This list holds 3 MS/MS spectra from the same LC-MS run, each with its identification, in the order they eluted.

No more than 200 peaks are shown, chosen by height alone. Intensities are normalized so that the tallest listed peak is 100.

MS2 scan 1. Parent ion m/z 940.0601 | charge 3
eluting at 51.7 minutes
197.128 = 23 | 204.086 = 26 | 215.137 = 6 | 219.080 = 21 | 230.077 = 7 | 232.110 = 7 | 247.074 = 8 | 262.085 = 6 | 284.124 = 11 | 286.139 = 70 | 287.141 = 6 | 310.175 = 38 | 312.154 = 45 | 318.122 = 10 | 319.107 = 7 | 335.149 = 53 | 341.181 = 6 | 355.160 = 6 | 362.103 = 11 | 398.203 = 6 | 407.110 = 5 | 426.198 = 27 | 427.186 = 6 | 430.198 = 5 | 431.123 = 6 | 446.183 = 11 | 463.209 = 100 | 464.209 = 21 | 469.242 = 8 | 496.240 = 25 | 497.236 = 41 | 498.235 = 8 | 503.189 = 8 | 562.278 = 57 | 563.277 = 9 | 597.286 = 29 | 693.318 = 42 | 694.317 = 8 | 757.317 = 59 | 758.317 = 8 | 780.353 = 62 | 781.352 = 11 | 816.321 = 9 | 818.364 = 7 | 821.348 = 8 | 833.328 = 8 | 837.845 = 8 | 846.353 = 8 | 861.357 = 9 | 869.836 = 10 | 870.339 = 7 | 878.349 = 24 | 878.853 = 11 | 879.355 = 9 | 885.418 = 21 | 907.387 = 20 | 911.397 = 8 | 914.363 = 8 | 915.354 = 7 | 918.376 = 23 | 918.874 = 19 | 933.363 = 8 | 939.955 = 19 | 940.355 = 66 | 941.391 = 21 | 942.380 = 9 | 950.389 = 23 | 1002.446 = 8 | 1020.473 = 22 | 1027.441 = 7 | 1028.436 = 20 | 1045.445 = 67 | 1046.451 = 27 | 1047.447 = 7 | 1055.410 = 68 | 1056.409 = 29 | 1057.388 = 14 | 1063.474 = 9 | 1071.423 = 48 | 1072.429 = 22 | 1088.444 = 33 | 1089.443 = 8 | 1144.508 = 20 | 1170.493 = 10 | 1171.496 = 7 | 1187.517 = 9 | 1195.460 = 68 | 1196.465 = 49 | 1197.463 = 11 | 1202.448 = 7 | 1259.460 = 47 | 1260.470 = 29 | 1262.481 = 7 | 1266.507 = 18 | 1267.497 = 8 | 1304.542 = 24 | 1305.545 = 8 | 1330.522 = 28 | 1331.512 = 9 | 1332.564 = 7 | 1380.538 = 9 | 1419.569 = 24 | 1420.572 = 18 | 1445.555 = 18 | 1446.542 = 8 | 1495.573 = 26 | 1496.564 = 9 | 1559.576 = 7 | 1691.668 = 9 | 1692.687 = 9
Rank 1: TTC(+57.02)GTK(+43.01)EEIPVDNAGM(+15.99)DC(+57.02)SMVQC(+57.02)R
Confidence: 0.90
Ion assignments:
335.149: y2
463.209: y3
232.110: y3++
562.278: y4
693.318: y5
780.353: y6
1055.410: y8
1202.448: y9
1259.460: y10
1559.576: y13
878.349: y15++
821.348: b7
950.389: b8
1063.474: b9
318.122: y2-NH3
446.183: y3-NH3
1195.460: y10-CH4SO
1266.507: y11-CH4SO
1495.573: y13-CH4SO
846.353: y15-CH4SO++
869.836: y15-NH3++
503.189: b5-H2O
933.363: b8-NH3
312.154: PVD internal
319.107: TC(+57.02)G internal
426.198: PVDN internal
497.236: PVDNA internal
464.209: y3 M+1
498.235: PVDNA internal M+1
563.277: y4 M+1
694.317: y5 M+1
781.352: y6 M+1
870.339: y15-NH3++ M+1
878.853: y15++ M+1
879.355: y15++ M+2
1056.409: y8 M+1
1196.465: y10-CH4SO M+1
1197.463: y10-CH4SO M+2
1260.470: y10 M+1

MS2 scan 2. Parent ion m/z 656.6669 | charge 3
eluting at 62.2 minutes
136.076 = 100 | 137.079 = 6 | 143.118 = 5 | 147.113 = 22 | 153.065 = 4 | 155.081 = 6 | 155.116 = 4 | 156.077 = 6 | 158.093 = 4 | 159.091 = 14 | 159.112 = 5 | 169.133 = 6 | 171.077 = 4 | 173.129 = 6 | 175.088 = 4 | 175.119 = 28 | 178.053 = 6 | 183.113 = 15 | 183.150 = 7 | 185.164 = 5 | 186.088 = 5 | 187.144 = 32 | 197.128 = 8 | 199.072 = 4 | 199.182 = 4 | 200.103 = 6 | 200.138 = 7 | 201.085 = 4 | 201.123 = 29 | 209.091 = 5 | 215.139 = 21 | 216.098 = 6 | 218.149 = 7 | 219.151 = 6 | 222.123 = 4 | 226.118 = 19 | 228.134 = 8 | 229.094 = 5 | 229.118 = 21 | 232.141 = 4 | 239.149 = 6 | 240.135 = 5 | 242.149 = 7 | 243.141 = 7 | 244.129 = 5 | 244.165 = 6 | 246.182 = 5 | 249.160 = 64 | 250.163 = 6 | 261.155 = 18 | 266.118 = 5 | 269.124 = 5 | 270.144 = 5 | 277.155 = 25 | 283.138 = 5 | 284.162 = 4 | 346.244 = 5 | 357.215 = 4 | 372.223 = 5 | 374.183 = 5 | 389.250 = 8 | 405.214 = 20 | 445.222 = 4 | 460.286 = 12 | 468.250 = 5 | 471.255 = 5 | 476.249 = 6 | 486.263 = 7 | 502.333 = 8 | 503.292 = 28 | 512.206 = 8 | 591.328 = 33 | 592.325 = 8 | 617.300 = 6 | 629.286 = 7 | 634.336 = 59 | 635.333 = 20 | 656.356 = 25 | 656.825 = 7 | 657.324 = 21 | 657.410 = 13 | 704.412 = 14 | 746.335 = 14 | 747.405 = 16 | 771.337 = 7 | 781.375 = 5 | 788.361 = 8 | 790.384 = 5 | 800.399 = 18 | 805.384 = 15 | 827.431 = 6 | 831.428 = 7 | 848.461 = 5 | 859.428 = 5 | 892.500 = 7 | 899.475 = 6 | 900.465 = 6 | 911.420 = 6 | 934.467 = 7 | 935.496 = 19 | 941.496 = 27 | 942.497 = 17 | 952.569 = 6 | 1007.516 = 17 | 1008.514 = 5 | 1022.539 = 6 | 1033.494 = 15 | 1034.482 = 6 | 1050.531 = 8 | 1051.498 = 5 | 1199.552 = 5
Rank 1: YLQATNNLDSTIMNK(+43.01)AK
Confidence: 0.90
Ion assignments:
147.113: y1
218.149: y2
389.250: y3
503.292: y4
634.336: y5
848.461: y7
935.496: y8
468.250: y8++
1050.531: y9
277.155: b2
405.214: b3
476.249: b4
805.384: b7
1033.494: b9
200.138: y2-H2O
201.123: y2-NH3
372.223: y3-NH3
486.263: y4-NH3
617.300: y5-NH3
831.428: y7-NH3
788.361: b7-NH3
900.465: b8-H2O
249.160: a2
187.144: TI-CO internal
197.128: TI-H2O internal
200.103: QA internal
215.139: TI internal
216.098: TN internal
228.134: NL internal
229.094: NN internal
229.118: LD internal
242.149: LQ internal
136.076: Y immonium
137.079: Y immonium M+1
250.163: a2 M+1

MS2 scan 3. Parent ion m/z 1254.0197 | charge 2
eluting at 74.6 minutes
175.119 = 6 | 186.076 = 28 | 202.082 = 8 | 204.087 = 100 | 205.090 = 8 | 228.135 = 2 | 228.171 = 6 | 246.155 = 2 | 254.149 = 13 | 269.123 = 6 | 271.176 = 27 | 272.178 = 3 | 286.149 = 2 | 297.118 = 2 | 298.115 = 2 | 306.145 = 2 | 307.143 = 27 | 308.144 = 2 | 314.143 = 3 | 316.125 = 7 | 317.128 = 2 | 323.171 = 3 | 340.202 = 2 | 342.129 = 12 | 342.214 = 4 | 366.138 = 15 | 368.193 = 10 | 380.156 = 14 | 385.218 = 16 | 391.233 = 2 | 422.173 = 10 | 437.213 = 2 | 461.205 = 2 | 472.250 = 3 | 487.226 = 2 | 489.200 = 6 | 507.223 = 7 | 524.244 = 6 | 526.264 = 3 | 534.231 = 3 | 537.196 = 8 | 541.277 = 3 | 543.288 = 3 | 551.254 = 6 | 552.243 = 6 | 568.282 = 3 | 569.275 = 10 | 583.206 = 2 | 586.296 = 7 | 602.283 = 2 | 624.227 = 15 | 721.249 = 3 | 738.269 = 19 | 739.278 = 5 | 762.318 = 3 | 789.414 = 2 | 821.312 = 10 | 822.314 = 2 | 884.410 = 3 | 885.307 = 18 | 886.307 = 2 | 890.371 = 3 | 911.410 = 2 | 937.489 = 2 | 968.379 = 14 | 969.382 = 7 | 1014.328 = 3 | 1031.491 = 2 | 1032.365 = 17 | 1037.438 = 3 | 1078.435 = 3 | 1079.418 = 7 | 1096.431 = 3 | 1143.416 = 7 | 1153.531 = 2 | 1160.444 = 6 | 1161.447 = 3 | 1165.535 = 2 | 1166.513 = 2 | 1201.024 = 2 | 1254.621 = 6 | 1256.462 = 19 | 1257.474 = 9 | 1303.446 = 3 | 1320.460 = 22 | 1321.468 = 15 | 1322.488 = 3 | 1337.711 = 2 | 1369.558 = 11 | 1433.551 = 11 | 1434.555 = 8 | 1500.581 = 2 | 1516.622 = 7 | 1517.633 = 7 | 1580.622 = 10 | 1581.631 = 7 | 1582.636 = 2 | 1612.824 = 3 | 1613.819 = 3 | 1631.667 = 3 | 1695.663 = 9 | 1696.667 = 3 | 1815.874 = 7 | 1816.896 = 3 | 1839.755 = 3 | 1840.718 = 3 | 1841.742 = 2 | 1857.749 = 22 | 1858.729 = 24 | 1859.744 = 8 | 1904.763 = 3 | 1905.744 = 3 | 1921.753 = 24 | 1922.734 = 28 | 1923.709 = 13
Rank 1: VK(+43.01)NSNPEDFLC(+57.02)QFM(+15.99)NSDDC(+57.02)K
Confidence: 0.90
Ion assignments:
307.143: y2
422.173: y3
537.196: y4
624.227: y5
738.269: y6
885.307: y7
1032.365: y8
1160.444: y9
1320.460: y10
1433.551: y11
1580.622: y12
1695.663: y13
1921.753: y15
271.176: b2
385.218: b3
472.250: b4
586.296: b5
721.249: y6-NH3
821.312: y7-CH4SO
968.379: y8-CH4SO
1096.431: y9-CH4SO
1143.416: y9-NH3
1256.462: y10-CH4SO
1303.446: y10-NH3
1369.558: y11-CH4SO
1516.622: y12-CH4SO
1857.749: y15-CH4SO
254.149: b2-NH3
368.193: b3-NH3
568.282: b5-H2O
569.275: b5-NH3
298.115: NSN-H2O internal
316.125: NSN internal
342.129: PED internal
487.226: K(+43.01)NSN internal
489.200: PEDF internal
602.283: PEDFL internal
272.178: b2 M+1
308.144: y2 M+1
317.128: NSN internal M+1
739.278: y6 M+1
822.314: y7-CH4SO M+1
886.307: y7 M+1
969.382: y8-CH4SO M+1
1161.447: y9 M+1
1257.474: y10-CH4SO M+1
1321.468: y10 M+1
1434.555: y11 M+1
1517.633: y12-CH4SO M+1
1581.631: y12 M+1
1582.636: y12 M+2
1696.667: y13 M+1

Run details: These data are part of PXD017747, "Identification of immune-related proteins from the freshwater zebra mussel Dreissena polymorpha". Organism(s): Dreissena polymorpha. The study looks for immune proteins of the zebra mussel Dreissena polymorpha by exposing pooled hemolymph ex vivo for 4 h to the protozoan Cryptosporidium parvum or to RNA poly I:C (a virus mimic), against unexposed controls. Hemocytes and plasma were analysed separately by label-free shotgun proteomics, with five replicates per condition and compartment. The digesting enzyme was trypsin. Instrument | Q Exactive HF.